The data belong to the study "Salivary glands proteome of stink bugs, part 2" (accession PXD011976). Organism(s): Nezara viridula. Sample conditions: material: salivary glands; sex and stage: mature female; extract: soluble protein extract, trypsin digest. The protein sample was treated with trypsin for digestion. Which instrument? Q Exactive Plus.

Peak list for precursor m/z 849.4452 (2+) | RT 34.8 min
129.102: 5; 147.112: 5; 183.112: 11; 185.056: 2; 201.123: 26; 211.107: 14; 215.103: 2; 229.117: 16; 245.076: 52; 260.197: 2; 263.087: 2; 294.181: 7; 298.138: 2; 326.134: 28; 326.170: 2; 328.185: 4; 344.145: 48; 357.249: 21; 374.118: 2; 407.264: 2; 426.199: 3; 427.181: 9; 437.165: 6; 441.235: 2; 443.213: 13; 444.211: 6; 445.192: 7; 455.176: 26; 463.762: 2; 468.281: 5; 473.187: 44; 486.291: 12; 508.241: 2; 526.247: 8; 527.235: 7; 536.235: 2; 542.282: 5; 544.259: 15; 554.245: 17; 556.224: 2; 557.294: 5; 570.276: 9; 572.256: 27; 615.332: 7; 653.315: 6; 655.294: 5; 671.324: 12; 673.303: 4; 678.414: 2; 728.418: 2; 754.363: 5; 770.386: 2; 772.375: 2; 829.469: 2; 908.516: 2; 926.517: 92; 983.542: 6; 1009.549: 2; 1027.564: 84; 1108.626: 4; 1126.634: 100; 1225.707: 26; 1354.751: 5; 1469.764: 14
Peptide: EVDEVVTPTIEEPIK
Reliability: 99%
Competing matches: none
PTMs: none
Formula: C75H124N16O28
Precursor error: -0.7 ppm
Matched intensity: 88%
Cleavages seen: 13 of 14
From protein: Uncharacterized protein (NEZAVI_LOCUS7924, A0A9P0MPK7)
Precursor neutral mass: 1696.876 Da
Residues whose order the peaks leave open: E1-V2
Peak annotations:
129.102: 5 (y1-H2O); 147.112: 5 (y1); 183.112: 11 (?); 185.056: 2 (?); 201.123: 26 (a2); 211.107: 14 (b2-H2O); 215.103: 2 (VD internal); 229.117: 16 (b2); 245.076: 52 (DE internal); 260.197: 2 (y2); 263.087: 2 (?); 294.181: 7 (?); 298.138: 2 (?); 326.134: 28 (b3-H2O); 326.170: 2 (?); 328.185: 4 (EVV internal); 344.145: 48 (b3); 357.249: 21 (y3); 374.118: 2 (?); 407.264: 2 (?); 426.199: 3 (?); 427.181: 9 (?); 437.165: 6 (?); 441.235: 2 (PTIE internal); 443.213: 13 (VDEV internal); 444.211: 6 (?); 445.192: 7 (a4); 455.176: 26 (b4-H2O); 463.762: 2 (y8(2+)); 468.281: 5 (y4-H2O); 473.187: 44 (b4); 486.291: 12 (y4); 508.241: 2 (?); 526.247: 8 (?); 527.235: 7 (?); 536.235: 2 (?); 542.282: 5 (?); 544.259: 15 (a5); 554.245: 17 (b5-H2O); 556.224: 2 (?); 557.294: 5 (?); 570.276: 9 (PTIEE internal); 572.256: 27 (b5); 615.332: 7 (y5); 653.315: 6 (b6-H2O); 655.294: 5 (?); 671.324: 12 (b6); 673.303: 4 (?); 678.414: 2 (?); 728.418: 2 (y6); 754.363: 5 (b7-H2O); 770.386: 2 (?); 772.375: 2 (b7); 829.469: 2 (y7); 908.516: 2 (?); 926.517: 92 (y8); 983.542: 6 (?); 1009.549: 2 (y9-H2O); 1027.564: 84 (y9); 1108.626: 4 (y10-H2O); 1126.634: 100 (y10); 1225.707: 26 (y11); 1354.751: 5 (y12); 1469.764: 14 (y13)